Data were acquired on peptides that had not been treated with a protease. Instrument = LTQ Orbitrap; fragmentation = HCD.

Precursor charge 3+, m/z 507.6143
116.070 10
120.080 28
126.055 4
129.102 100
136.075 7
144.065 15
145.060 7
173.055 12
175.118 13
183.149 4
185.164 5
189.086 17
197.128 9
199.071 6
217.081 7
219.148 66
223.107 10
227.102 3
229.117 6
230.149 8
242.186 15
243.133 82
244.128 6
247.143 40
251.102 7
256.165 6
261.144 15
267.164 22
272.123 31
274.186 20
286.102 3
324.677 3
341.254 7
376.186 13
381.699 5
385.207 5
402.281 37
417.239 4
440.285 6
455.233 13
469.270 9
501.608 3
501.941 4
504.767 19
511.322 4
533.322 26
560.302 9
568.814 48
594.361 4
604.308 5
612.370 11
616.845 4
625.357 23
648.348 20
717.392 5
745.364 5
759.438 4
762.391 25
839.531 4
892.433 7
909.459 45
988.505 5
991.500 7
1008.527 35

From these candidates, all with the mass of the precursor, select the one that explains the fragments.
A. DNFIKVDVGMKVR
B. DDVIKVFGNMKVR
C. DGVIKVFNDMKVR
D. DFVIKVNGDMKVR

Chosen: C (DGVIKVFNDMKVR). For the b and y ions, the match counts are 7 for A, 6 for B, 21 for C and 8 for D.

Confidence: 99%
Peak annotations: 175.118 y1; 274.186 y2; 402.281 y3; 533.322 y4; 267.164 y4²⁺; 648.348 y5; 324.677 y5²⁺; 762.391 y6; 381.699 y6²⁺; 909.459 y7; 455.233 y7²⁺; 1008.527 y8; 504.767 y8²⁺; 568.814 y9²⁺; 625.357 y10²⁺; 417.239 y10³⁺; 469.270 y12³⁺; 173.055 b2; 272.123 b3; 385.207 b4; 612.370 b6; 759.438 b7; 988.505 b9; 745.364 y6-NH3; 892.433 y7-NH3; 991.500 y8-NH3; 560.302 y9-NH3²⁺; 616.845 y10-NH3²⁺; 594.361 b6-H2O; 145.060 a2; 244.128 a3; 501.608 prec-H2O³⁺; 501.941 prec-NH3³⁺; 219.148 int(VF-CO); 242.186 int(IK); 247.143 int(VF); 341.254 int(VIK); 120.080 F immonium